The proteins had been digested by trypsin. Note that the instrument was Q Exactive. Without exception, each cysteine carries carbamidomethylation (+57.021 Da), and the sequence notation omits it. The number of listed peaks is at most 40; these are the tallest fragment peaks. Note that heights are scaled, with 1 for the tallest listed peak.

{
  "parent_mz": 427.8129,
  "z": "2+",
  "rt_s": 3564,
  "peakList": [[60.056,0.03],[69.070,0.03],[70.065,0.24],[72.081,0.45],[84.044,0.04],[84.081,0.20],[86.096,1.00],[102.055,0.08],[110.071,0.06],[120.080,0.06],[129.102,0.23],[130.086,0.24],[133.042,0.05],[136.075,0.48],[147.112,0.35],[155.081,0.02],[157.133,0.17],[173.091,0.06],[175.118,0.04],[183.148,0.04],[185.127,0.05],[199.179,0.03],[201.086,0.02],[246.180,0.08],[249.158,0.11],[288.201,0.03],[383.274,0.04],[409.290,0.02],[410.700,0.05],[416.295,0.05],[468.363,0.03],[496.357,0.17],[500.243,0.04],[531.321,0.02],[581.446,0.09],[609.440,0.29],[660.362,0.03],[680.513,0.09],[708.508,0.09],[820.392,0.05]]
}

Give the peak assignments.
147.112 y1
246.180 y2
383.274 b3
496.357 b4
609.440 b5
708.508 b6
129.102 y1-H2O
130.086 y1-NH3
199.179 a2
468.363 a4
581.446 a5
680.513 a6
72.081 immonium V
84.081 immonium K-NH3
86.096 immonium L/I

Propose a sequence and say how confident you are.
IIRLLVK (85%) / none of these (15%)

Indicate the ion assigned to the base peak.
m/z 86.096 is labelled immonium L/I, which refers to the immonium ion of leucine or isoleucine.

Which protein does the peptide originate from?
Carbamoyl-phosphate synthase [ammonia], mitochondrial (CPS1, A0A671W8B0), residues 231 to 237 (shared; other genes: 2).

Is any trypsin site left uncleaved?
Yes, 1; the enzyme did not cut after R3.

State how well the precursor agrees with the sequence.
The calculated value is m/z 427.8129, and the resulting error is -0.1 ppm.